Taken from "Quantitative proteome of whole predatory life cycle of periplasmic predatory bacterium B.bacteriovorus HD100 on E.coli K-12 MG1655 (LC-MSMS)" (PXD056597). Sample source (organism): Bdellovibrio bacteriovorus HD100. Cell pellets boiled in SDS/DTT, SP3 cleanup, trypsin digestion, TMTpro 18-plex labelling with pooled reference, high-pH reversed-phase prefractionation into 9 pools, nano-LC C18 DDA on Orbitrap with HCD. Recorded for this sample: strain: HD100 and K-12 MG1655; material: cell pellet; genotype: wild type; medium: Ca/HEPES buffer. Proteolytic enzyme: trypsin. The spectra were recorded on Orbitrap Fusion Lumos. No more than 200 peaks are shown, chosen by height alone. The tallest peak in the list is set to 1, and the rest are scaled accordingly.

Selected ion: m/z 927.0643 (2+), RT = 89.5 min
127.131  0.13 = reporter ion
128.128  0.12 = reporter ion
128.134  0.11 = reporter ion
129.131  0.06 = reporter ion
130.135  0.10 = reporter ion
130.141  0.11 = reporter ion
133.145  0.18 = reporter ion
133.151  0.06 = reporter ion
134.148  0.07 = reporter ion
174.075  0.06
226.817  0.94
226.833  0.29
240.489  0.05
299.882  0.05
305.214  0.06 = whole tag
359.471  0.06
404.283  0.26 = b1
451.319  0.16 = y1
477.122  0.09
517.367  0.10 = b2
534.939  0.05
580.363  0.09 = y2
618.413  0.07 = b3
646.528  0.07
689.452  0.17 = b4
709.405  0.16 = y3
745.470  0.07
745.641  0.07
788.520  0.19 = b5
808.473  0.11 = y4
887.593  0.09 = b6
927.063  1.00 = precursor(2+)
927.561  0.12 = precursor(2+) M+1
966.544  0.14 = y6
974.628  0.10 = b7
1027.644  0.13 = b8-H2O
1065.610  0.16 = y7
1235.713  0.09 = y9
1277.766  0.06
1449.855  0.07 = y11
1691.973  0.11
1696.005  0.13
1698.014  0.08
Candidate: (+304.21)-VLTAVVSAVEEK(+304.21) (very high, 99%)
Molecular formula: C71[13C]14H147N15[15N]4O25 | Mass error: -1.4 ppm | Intensity explained: 66% | Backbone bonds with an ion: 11 of 11 | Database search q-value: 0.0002 | Protein match: Protein BatD (batD, Q6MJI6) | Location: 649-660 | Organism: Bdellovibrio bacteriovorus